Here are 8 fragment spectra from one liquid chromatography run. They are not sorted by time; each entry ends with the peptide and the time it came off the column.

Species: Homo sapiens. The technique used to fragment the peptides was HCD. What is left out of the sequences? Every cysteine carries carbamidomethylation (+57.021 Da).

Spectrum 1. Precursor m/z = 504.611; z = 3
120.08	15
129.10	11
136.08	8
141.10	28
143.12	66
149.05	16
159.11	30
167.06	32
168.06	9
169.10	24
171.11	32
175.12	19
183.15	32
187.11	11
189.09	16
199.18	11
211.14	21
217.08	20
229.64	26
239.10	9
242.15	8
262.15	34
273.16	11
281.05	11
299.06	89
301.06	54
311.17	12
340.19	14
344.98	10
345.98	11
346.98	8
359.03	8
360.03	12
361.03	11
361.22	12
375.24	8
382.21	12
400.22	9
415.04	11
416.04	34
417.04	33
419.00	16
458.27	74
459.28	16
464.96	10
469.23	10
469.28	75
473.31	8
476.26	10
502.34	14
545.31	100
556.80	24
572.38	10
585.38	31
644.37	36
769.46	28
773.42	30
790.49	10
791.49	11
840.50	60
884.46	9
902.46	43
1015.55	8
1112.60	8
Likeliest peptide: GLASAPIEEVSPVSR (prob. 99%)
Interpreted peaks:
143.12 → a2
171.11 → b2
175.12 → y1
229.64 → y4^2+
242.15 → b3
262.15 → y2
273.16 → y5^2+
311.17 → b4-18
340.19 → PIE internal
361.22 → y3
382.21 → b5-18
400.22 → b5
458.27 → y4
469.23 → PIEE internal
545.31 → y5
556.80 → y10^2+
644.37 → y6
773.42 → y7
884.46 → y8-18
902.46 → y8
1015.55 → y9
1112.60 → y10
Recorded at 43.2 min

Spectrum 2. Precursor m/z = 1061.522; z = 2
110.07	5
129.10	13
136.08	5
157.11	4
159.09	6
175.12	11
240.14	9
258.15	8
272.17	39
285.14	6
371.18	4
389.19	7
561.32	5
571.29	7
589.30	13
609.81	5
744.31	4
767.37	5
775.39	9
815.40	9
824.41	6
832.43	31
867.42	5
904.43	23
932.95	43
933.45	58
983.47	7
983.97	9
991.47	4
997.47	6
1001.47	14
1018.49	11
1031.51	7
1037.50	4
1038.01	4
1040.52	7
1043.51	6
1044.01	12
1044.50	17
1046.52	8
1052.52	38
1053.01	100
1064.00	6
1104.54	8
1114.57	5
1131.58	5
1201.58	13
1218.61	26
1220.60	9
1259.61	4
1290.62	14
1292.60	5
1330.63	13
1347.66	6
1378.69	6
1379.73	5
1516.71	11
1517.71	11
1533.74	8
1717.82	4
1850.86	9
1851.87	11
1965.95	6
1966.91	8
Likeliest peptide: KEMSLWESLGESWMRPR (prob. 99%)
Interpreted peaks:
157.11 → y1-18
159.09 → immonium W
175.12 → y1
240.14 → b2-18
258.15 → b2
272.17 → y2
371.18 → b3-18
389.19 → b3
571.29 → b5-18
589.30 → b5
609.81 → y10^2+
767.37 → y12^2+
775.39 → b6
815.40 → y6-17
832.43 → y6
867.42 → y14^2+
904.43 → b7
932.95 → y15^2+
933.45 → y15^2+ isotope
997.47 → y16^2+
1001.47 → y8-17
1018.49 → y8
1052.52 → p-18^2+
1053.01 → p-17^2+
1104.54 → b9
1131.58 → y9
1201.58 → y10-17
1218.61 → y10
1290.62 → b11
1330.63 → y11-17
1347.66 → y11
1516.71 → y12-17
1517.71 → y12-17 isotope
1533.74 → y12
1850.86 → b15
1851.87 → b15 isotope
Recorded at 59.2 min

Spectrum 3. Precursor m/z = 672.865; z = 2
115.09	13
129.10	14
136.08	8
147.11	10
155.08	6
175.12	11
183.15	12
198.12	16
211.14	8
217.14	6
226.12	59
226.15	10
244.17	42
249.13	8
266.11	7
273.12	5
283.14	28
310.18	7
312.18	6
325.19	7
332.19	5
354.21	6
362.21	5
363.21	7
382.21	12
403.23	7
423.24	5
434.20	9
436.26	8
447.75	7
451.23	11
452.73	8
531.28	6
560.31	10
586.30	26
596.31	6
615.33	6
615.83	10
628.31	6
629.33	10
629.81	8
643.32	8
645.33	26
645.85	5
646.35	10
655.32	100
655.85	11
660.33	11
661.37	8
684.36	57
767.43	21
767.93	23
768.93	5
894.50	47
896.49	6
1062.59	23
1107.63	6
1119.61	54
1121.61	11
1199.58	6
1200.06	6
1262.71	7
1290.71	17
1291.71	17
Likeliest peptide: PQGPAPIPFQHR (prob. 99%)
Interpreted peaks:
175.12 → y1
198.12 → a2
226.12 → b2
266.11 → b3-17
283.14 → b3
312.18 → y2
423.24 → a5
434.20 → b5-17
447.75 → y7^2+
451.23 → b5
560.31 → y10^2+
615.83 → y11-17^2+
661.37 → b7
684.36 → y5
894.50 → y7
1062.59 → y9
1119.61 → y10
Recorded at 44.3 min

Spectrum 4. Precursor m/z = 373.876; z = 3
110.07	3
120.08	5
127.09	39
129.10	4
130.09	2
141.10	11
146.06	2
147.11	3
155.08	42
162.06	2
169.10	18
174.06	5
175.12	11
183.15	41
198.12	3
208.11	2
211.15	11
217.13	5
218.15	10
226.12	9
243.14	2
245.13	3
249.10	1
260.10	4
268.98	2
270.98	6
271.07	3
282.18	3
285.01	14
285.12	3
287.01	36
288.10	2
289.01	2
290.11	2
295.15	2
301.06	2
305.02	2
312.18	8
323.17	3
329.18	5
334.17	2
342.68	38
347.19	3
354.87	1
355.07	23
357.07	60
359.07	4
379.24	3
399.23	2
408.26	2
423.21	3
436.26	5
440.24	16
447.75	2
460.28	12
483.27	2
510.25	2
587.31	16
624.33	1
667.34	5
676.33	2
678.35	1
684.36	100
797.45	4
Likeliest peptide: GPAPIPFQHR (prob. 99%)
Interpreted peaks:
110.07 → immonium H
120.08 → immonium F
127.09 → a2
141.10 → PA-28 internal
155.08 → b2
169.10 → PA internal
175.12 → y1
183.15 → PI-28 internal
198.12 → a3
208.11 → b3-18
211.15 → PI internal
217.13 → PF-28 internal
226.12 → b3
245.13 → PF internal
282.18 → API internal
295.15 → y2-17
312.18 → y2
323.17 → b4
334.17 → y5-17^2+
342.68 → y5^2+
379.24 → PAPI internal
399.23 → y6^2+
408.26 → a5
423.21 → y3-17
436.26 → b5
440.24 → y3
447.75 → y7^2+
483.27 → y8^2+
510.25 → PFQH internal
587.31 → y4
667.34 → y5-17
684.36 → y5
797.45 → y6
Recorded at 35.1 min

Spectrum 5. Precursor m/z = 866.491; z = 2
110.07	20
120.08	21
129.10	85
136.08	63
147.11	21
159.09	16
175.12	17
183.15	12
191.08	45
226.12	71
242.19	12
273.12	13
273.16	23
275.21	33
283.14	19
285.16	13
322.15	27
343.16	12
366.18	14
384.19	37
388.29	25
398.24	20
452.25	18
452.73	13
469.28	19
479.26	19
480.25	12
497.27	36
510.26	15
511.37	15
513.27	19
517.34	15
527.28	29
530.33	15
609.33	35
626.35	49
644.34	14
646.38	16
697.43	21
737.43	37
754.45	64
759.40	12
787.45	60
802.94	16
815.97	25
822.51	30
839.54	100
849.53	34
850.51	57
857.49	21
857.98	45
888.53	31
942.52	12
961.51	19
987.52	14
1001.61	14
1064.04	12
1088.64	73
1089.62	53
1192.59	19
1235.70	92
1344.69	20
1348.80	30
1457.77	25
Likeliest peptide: TGPQLFSLNKEELKK (prob. 99%)
Interpreted peaks:
120.08 → immonium F
129.10 → y1-18
147.11 → y1
275.21 → y2
283.14 → GPQ internal
366.18 → b4-18
384.19 → b4
388.29 → y3
469.28 → a5
479.26 → b5-18
480.25 → b5-17
497.27 → b5
517.34 → y4
644.34 → b6
646.38 → y5
787.45 → y13^2+
815.97 → y14^2+
857.49 → p-18^2+
857.98 → p-17^2+
888.53 → y7
1001.61 → y8
1088.64 → y9
1235.70 → y10
1344.69 → b12
1348.80 → y11
1457.77 → b13
Recorded at 56.4 min

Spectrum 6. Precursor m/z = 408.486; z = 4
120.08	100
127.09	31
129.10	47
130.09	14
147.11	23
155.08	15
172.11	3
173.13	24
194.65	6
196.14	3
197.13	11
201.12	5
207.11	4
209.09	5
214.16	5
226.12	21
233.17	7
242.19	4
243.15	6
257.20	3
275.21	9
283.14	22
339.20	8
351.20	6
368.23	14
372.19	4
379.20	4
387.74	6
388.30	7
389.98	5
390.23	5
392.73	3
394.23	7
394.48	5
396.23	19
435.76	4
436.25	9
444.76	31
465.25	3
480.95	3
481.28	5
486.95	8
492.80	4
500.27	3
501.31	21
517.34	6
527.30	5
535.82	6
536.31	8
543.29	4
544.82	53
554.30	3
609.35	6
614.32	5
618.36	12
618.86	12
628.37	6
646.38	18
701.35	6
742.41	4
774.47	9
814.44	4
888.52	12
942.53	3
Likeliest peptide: GPQLFSLNKEELKK (prob. 99%)
Interpreted peaks:
120.08 → immonium F
127.09 → a2
129.10 → y1-18
130.09 → y1-17
147.11 → y1
155.08 → b2
173.13 → SL-28 internal
194.65 → y3^2+
201.12 → SL internal
226.12 → PQ internal
242.19 → LK internal
243.15 → NK internal
257.20 → y2-18
275.21 → y2
283.14 → b3
339.20 → PQL internal
368.23 → a4
372.19 → NKE internal
379.20 → b4-17
387.74 → y6^2+
388.30 → y3
394.23 → y13^4+
394.48 → y13^4+ isotope
396.23 → b4
435.76 → y7-18^2+
436.25 → y7-17^2+
444.76 → y7^2+
492.80 → y8-17^2+
500.27 → KEEL internal
501.31 → y8^2+
517.34 → y4
535.82 → y9-18^2+
536.31 → y9-17^2+
543.29 → b5
544.82 → y9^2+
609.35 → y10-18^2+
618.36 → y10^2+
618.86 → y10^2+ isotope
628.37 → y5-18
646.38 → y5
774.47 → y6
888.52 → y7
Recorded at 41.7 min

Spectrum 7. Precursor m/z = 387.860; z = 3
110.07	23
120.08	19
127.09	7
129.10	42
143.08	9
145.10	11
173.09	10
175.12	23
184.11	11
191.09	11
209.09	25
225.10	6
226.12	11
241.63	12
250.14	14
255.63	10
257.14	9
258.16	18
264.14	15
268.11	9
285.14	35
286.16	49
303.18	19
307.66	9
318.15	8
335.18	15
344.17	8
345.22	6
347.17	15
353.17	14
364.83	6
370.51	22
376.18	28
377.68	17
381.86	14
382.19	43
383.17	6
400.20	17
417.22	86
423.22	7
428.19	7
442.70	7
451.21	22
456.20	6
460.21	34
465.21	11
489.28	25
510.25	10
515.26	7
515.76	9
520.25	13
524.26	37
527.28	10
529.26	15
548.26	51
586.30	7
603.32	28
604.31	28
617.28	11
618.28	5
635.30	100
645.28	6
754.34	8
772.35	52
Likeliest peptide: NKFHSMNQR (prob. 99%)
Interpreted peaks:
110.07 → immonium H
120.08 → immonium F
175.12 → y1
225.10 → HS internal
226.12 → b2-17
255.63 → b4-17^2+
257.14 → FH-28 internal
264.14 → b4^2+
285.14 → FH internal
303.18 → y2
307.66 → b5^2+
318.15 → y5^2+
377.68 → y6-18^2+
381.86 → p-18^3+
382.19 → p-17^3+
400.20 → y3-17
417.22 → y3
451.21 → y7-18^2+
460.21 → y7^2+
510.25 → b4-17
515.26 → y8-18^2+
515.76 → y8-17^2+
524.26 → y8^2+
527.28 → b4
548.26 → y4
617.28 → y5-18
635.30 → y5
754.34 → y6-18
772.35 → y6
Recorded at 20.0 min

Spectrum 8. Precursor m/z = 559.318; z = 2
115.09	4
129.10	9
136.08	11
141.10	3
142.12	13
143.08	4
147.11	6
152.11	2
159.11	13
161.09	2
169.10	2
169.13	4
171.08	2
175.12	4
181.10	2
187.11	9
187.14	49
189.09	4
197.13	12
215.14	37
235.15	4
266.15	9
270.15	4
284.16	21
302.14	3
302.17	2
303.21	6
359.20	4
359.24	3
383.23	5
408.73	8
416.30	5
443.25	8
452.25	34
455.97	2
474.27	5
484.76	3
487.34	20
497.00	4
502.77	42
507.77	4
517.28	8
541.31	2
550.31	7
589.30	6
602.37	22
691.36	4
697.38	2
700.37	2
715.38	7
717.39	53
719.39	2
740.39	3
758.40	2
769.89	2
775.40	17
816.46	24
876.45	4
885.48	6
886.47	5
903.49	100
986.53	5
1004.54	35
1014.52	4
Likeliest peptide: ITSVDDAIRK (prob. 99%)
Interpreted peaks:
129.10 → y1-18
147.11 → y1
159.11 → SV-28 internal
161.09 → TS-28 internal
169.10 → SV-18 internal
171.08 → TS-18 internal
187.11 → SV internal
187.14 → a2
189.09 → TS internal
197.13 → b2-18
215.14 → b2
284.16 → b3-18
302.14 → SVD internal
302.17 → b3
303.21 → y2
359.20 → y6^2+
383.23 → b4-18
408.73 → y7^2+
416.30 → y3
443.25 → y8-18^2+
452.25 → y8^2+
487.34 → y4
502.77 → y9^2+
550.31 → p-18^2+
602.37 → y5
700.37 → y6-17
717.39 → y6
816.46 → y7
885.48 → y8-18
886.47 → y8-17
903.49 → y8
986.53 → y9-18
1004.54 → y9
Recorded at 36.3 min